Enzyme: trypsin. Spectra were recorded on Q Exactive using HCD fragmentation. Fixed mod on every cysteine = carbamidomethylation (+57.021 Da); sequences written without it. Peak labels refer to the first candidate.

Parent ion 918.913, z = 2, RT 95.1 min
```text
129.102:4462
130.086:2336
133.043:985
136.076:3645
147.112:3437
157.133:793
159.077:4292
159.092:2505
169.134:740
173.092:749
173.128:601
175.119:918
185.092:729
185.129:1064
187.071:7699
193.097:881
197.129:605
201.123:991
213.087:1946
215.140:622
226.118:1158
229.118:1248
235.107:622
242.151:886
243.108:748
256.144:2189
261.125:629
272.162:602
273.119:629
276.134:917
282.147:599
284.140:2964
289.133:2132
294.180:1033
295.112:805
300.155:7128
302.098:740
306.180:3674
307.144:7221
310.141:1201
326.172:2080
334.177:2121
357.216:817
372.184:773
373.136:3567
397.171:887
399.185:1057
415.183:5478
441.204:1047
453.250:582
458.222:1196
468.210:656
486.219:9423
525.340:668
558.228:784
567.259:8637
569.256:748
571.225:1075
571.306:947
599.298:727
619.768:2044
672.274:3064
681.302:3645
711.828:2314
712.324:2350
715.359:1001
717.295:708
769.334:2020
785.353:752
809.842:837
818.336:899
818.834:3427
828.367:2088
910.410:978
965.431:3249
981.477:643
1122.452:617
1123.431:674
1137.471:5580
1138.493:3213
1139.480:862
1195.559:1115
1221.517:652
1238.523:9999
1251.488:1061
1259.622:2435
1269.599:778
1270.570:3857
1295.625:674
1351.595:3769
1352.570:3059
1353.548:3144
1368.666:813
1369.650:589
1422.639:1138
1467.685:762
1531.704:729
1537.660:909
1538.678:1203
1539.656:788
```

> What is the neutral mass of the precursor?
The neutral mass is 1835.811 Da, from (m/z − 1.00728) × 2.

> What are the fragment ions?
129.102 y1-H2O, 130.086 y1-NH3, 133.043 immonium C(cam), 136.076 immonium Y, 147.112 y1, 157.133 int(AL-CO), 159.077 a2, 185.129 int(AL), 187.071 b2, 197.129 int(IT-H2O), 201.123 int(LD-CO), 215.140 int(IT), 229.118 int(LD), 261.125 int(PY), 272.162 a3, 282.147 b3-H2O, 289.133 y2-H2O, 300.155 b3, 307.144 y2, 397.171 b4-H2O, 415.183 b4, 458.222 a5, 468.210 b5-H2O, 486.219 b5, 567.259 y4, 571.306 a6, 599.298 b6, 619.768 y10++, 681.302 y5, 711.828 y12++, 712.324 y12++ iso1, 769.334 y13++, 828.367 y6, 910.410 parent-NH3++, 965.431 y7, 1137.471 y9, 1221.517 y10-NH3, 1238.523 y10, 1270.570 b12, 1351.595 y11, 1422.639 y12, 1537.660 y13

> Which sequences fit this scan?
DALDAITGDHFNPYCK (confident, 99%)

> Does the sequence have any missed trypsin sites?
Missed cleavages: none.

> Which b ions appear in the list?
b2, b3, b4, b5, b6 and b12.